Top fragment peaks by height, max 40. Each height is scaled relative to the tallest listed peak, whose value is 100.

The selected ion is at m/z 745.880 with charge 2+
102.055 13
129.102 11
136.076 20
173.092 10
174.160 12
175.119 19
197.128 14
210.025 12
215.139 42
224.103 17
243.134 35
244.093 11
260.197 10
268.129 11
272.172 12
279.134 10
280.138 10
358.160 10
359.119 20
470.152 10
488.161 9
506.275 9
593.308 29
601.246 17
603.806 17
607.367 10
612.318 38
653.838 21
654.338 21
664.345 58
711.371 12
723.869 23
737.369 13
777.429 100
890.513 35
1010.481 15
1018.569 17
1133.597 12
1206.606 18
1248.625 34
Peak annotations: 175.119 (y1) | 506.275 (y4) | 593.308 (y5) | 664.345 (y6) | 777.429 (y7) | 890.513 (y8) | 1018.569 (y9) | 1133.597 (y10) | 1248.625 (y11) | 243.134 (b2) | 358.160 (b3) | 601.246 (b5) | 215.139 (a2) | 737.369 (p-NH3²⁺) | 244.093 (DQ internal) | 359.119 (DDQ internal) | 488.161 (EDDQ internal) | 102.055 (immonium E)
Candidate: IEDDQILASSMLR
Confidence in the match: secure
Competing matches: none
Mods: none
Elemental formula: C62H107N17O23S
Calculated mass: 1489.7446 Da
Bonds covered: 9 of 12
Order not fixed by the main ion series: I1-E2, S10-L12

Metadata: Species sampled: Xenopus laevis. Sample conditions: material: calvaria bone (frontoparietal); time: stage NF60 (metamorphic tadpole). Digest: trypsin. Fragment spectra were generated by HCD and measured on Q Exactive HF-X.